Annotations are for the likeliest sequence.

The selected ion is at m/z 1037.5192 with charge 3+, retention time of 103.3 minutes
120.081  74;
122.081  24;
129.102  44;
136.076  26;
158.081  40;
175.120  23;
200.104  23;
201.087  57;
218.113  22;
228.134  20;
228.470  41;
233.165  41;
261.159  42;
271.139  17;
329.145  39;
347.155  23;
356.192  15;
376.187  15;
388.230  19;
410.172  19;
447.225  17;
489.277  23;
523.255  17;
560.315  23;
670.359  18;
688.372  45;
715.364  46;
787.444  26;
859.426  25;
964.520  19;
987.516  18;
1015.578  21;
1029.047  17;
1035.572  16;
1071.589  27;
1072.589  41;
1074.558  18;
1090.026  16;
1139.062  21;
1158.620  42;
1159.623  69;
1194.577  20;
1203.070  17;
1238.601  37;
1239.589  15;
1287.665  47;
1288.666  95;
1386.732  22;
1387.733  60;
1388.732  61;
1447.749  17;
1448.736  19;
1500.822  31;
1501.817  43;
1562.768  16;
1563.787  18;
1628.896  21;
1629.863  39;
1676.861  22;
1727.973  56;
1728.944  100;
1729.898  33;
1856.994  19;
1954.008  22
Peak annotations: 175.120 [y1 +R] | 388.230 [y3 +NV] | 859.426 [y7] | 987.516 [y8 +K] | 1447.749 [y12] | 1562.768 [y13 +D] | 261.159 [b2 +LF] | 523.255 [b4 +FD] | 715.364 [y12-H2O 2+] | 1239.589 [b21-NH3 2+] | 233.165 [a2] | 120.081 [imm F]
Match: LFFDLAQEEENVLDAEFLKNELDNVR - 90%
Modifications: none | Chemical formula: C139H212N34O47 | Theoretical neutral mass: 3109.5244 Da | Intensity explained: 17% | Protein match: E3 ubiquitin-protein ligase TRAIP (TRAIP, Q9BWF2) | Position in protein: 62-87 | Protein's organism: Homo sapiens | Neutral mass: 3109.536 Da | Order taken from the database: L1-F2, F3-D4, L5-L13, A15-L18, N20-D23, N24-V25

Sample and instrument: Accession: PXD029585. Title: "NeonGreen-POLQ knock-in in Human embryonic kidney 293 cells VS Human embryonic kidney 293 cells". Source species: Homo sapiens. Sample conditions: strain: HEK-293T; material: nuclear extract; extract: mNeonGreen-Trap immunoprecipitation. Peptides were generated by digestion with trypsin. Instrument and fragmentation method: Orbitrap Exploris 480, HCD.